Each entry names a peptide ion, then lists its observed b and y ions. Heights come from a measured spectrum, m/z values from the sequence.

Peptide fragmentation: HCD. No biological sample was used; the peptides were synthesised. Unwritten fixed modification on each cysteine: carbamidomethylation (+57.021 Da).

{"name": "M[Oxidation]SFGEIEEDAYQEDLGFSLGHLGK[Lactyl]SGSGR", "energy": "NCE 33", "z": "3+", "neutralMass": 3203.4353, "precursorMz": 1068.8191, "mz": [175.1190, 232.1404, 235.0747, 382.1431, 439.1646, 463.2259, 568.2072, 720.3635, 833.4476, 1027.5280, 1040.5083, 1227.6440, 1431.7339, 1659.8448], "intensity": [80, 100, 72, 30, 22, 31, 20, 72, 58, 59, 23, 40, 45, 27], "ion": ["y1", "y2", "b2", "b3", "b4", "y5", "b5", "y7", "y8", "y10", "y19²⁺", "y12", "y14", "y16"]}

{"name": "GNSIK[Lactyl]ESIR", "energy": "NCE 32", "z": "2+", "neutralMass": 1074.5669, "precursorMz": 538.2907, "mz": [172.0717, 175.1190, 259.1037, 286.6556, 288.2030, 352.7005, 372.1878, 375.2350, 409.2425, 451.2349, 452.7585, 504.2776, 572.3038, 701.3464, 704.3937, 817.4778, 904.5098], "intensity": [28, 23, 20, 1, 6, 12, 3, 25, 9, 1, 3, 49, 1, 1, 100, 32, 30], "ion": ["b2", "y1", "b3", "b5²⁺", "y2", "y5²⁺", "b4", "y3", "y6²⁺", "b8²⁺", "y7²⁺", "y4", "b5", "b6", "y5", "y6", "y7"]}

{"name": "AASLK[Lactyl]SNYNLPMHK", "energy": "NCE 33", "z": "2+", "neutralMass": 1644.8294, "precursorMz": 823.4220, "mz": [143.0815, 147.1128, 230.1135, 284.1717, 343.1976, 415.2122, 512.2650, 543.3137, 625.3490, 652.3268, 739.3920, 902.4553, 1016.4982, 1103.5303, 1134.5790, 1303.6464, 1503.7625], "intensity": [9, 11, 32, 25, 7, 8, 100, 3, 11, 4, 11, 9, 16, 64, 3, 24, 3], "ion": ["b2", "y1", "b3", "y2", "b4", "y3", "y4", "b5", "y5", "y10²⁺", "y6", "y7", "y8", "y9", "b10", "y10", "y12"]}

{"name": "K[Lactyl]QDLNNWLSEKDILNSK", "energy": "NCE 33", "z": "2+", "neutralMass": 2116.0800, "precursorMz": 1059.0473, "mz": [147.1128, 329.1819, 444.2089, 461.2718, 557.2930, 671.3359, 1332.7158], "intensity": [23, 10, 20, 100, 33, 10, 41], "ion": ["y1", "b2", "b3", "y4", "b4", "b5", "y11"]}

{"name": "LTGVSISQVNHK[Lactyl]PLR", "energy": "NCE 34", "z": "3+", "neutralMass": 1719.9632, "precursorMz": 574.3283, "mz": [175.1190, 215.1390, 272.1605, 288.2030, 361.7190, 371.2289, 385.2558, 418.7405, 468.2747, 532.3040, 575.8200, 585.3719, 632.3621, 675.8781, 722.4308, 725.4122, 753.9230, 786.4356, 804.4468, 836.4737, 885.5040, 935.5421, 1063.6007, 1150.6327, 1263.7168, 1350.7488], "intensity": [23, 38, 6, 3, 2, 2, 72, 3, 5, 6, 56, 39, 31, 100, 31, 15, 77, 1, 40, 66, 2, 41, 21, 91, 9, 14], "ion": ["y1", "b2", "b3", "y2", "y5²⁺", "b4", "y3", "y6²⁺", "y7²⁺", "y8²⁺", "y9²⁺", "y4", "y10²⁺", "y11²⁺", "y5", "y12²⁺", "y13²⁺", "b8", "y14²⁺", "y6", "b9", "y7", "y8", "y9", "y10", "y11"]}

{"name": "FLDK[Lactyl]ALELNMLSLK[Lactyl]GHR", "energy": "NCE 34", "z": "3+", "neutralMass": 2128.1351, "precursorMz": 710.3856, "mz": [175.1190, 261.1598, 285.1613, 312.1779, 341.7034, 369.1993, 376.1867, 385.2194, 441.7614, 564.3032, 569.3154, 576.3028, 620.8452, 647.3399, 682.3995, 685.3665, 741.9085, 760.4240, 769.4315, 777.4271, 877.4851, 882.5156, 889.4666, 934.9986, 1002.5506, 1013.5561, 1116.5935, 1127.5990, 1240.6831, 1369.7256, 1482.8097, 1553.8468], "intensity": [26, 22, 2, 5, 3, 28, 7, 3, 3, 3, 25, 4, 4, 7, 21, 3, 6, 5, 100, 8, 3, 45, 10, 4, 4, 25, 5, 43, 27, 23, 9, 4], "ion": ["y1", "b2", "y4²⁺", "y2", "y5²⁺", "y3", "b3", "y6²⁺", "y7²⁺", "y9²⁺", "y4", "b4", "y10²⁺", "b5", "y5", "y11²⁺", "y12²⁺", "b6", "y6", "y13²⁺", "y14²⁺", "y7", "b7", "y15²⁺", "b8", "y8", "b9", "y9", "y10", "y11", "y12", "y13"]}

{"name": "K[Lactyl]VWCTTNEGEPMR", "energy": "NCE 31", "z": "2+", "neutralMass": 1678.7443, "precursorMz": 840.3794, "mz": [175.1190, 300.1918, 306.1594, 359.6631, 403.2122, 424.7022, 481.7237, 486.2711, 532.2548, 589.2762, 646.3018, 718.3188, 832.3618, 933.4095, 1034.4572, 1091.4827], "intensity": [33, 94, 2, 1, 100, 1, 2, 43, 10, 45, 45, 16, 35, 62, 87, 87], "ion": ["y1", "b2", "y2", "y6²⁺", "y3", "b6²⁺", "b7²⁺", "b3", "y4", "y5", "b4", "y6", "y7", "y8", "y9", "b8"]}

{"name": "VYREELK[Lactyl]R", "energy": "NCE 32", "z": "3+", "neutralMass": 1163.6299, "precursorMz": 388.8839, "mz": [175.1190, 188.1212, 210.1237, 244.6632, 263.1390, 339.1663, 375.2350, 419.2401, 451.7563, 488.3191, 533.2880, 548.2827, 617.3617, 677.3253, 746.4043, 790.4094], "intensity": [6, 1, 1, 1, 1, 1, 6, 1, 18, 4, 100, 1, 1, 2, 2, 1], "ion": ["y1", "y2²⁺", "b3²⁺", "y3²⁺", "b2", "b5²⁺", "y2", "b3", "y6²⁺", "y3", "y7²⁺", "b4", "y4", "b5", "y5", "b6"]}

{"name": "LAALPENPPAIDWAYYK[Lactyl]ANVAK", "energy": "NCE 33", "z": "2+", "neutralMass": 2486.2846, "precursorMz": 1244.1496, "mz": [147.1128, 185.1284, 218.1499, 256.1656, 317.2183, 369.2496, 431.2613, 466.3024, 502.2984, 595.3450, 702.4145, 709.3879, 757.3879, 841.4329, 865.4778, 889.9592, 1011.5020, 1028.5411, 1060.0283, 1099.5782, 1285.6576, 1400.6844, 1513.7686, 1584.8057, 1681.8584, 1778.9113, 1892.9541], "intensity": [11, 66, 15, 100, 4, 9, 15, 3, 20, 6, 21, 5, 6, 6, 20, 57, 3, 25, 6, 21, 26, 27, 6, 5, 23, 45, 4], "ion": ["y1", "b2", "y2", "b3", "y3", "b4", "y4", "b5", "y5", "b6", "y6", "b7", "y12²⁺", "y14²⁺", "y7", "y15²⁺", "y17²⁺", "y8", "y18²⁺", "y9", "y10", "y11", "y12", "y13", "y14", "y15", "y16"]}

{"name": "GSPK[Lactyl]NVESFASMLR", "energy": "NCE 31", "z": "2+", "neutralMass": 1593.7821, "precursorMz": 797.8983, "mz": [145.0608, 175.1190, 242.1135, 288.2030, 406.2102, 419.2435, 442.2296, 506.2755, 509.7456, 545.2642, 577.3126, 655.3409, 677.3452, 724.3810, 725.8716, 769.3876, 811.4131, 940.4557, 1018.4840, 1039.5240, 1153.5670, 1307.5936, 1353.6831, 1420.6777, 1450.7358], "intensity": [4, 89, 5, 12, 5, 10, 24, 20, 1, 5, 21, 7, 11, 24, 100, 9, 47, 78, 2, 44, 76, 14, 15, 1, 6], "ion": ["b2", "y1", "b3", "y2", "y7²⁺", "y3", "b4", "y4", "b9²⁺", "b10²⁺", "y5", "b6", "y11²⁺", "y6", "y12²⁺", "y13²⁺", "y7", "y8", "b9", "y9", "y10", "b12", "y11", "b13", "y12"]}